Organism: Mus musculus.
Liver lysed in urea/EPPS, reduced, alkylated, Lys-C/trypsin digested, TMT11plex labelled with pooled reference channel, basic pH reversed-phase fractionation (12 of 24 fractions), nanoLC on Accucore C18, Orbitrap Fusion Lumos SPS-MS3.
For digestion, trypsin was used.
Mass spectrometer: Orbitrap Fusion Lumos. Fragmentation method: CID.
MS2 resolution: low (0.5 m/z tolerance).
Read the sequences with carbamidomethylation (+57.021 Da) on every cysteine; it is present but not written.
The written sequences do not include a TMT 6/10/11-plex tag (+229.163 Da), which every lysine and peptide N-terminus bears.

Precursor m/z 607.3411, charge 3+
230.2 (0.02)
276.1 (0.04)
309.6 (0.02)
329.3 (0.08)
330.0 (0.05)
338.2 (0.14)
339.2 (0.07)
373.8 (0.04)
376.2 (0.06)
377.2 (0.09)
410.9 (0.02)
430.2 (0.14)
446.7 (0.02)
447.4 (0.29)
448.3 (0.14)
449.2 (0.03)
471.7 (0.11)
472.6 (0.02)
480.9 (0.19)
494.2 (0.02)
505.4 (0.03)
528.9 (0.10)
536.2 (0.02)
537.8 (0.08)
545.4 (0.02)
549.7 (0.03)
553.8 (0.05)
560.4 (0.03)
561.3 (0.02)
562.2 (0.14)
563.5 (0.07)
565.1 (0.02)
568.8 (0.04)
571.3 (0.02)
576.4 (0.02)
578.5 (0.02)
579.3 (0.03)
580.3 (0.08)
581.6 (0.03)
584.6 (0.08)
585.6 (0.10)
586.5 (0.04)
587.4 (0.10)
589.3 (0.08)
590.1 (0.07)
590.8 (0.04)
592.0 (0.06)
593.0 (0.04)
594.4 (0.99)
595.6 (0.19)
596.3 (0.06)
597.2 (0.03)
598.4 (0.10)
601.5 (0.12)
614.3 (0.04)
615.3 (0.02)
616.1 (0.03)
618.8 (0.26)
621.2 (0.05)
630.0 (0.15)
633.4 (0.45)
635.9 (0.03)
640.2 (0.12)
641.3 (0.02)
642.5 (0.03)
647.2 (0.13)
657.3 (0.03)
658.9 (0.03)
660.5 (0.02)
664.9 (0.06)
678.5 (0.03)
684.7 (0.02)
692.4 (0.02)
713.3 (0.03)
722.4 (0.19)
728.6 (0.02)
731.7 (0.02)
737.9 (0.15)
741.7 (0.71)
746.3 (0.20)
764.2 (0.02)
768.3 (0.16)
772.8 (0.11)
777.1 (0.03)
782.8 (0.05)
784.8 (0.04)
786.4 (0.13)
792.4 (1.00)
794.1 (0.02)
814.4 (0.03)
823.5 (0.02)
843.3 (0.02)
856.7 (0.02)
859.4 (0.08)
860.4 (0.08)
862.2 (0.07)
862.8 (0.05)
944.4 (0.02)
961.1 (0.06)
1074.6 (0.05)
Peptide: TSSLQITNIANATTR (very high)
Chemical formula: C73[13C]4H135N22[15N]O27
Calculated monoisotopic mass: 1819.0002 Da
Error: +0.7 ppm
Share of listed intensity explained: 35%
Source protein: Hydroxyacyl-coenzyme A dehydrogenase, mitochondrial (Hadh, Q61425)
Organism: Mus musculus
Order not fixed by the main ion series: T1-I6, N8-I9, N11-A12, T14-R15
Interpreted peaks: y_2 (276.1), y_3 (377.2), y_4-H2O or b_6(2+) (430.2), b_7-H2O(2+) (471.7), b_7(2+) (480.9), b_8-H2O(2+) or y_10-H2O(2+) (528.9), y_10(2+) or b_8(2+) (537.8), y_5 (562.2), b_9-H2O(2+) (585.6), b_9(2+) (594.4), parent-H2O(3+) (601.5), b_10(2+) (630.0), y_6 (633.4), b_12(2+) (722.4), y_7 or b_5 (746.3), b_13(2+) (772.8), b_6 (859.4), y_8 (860.4)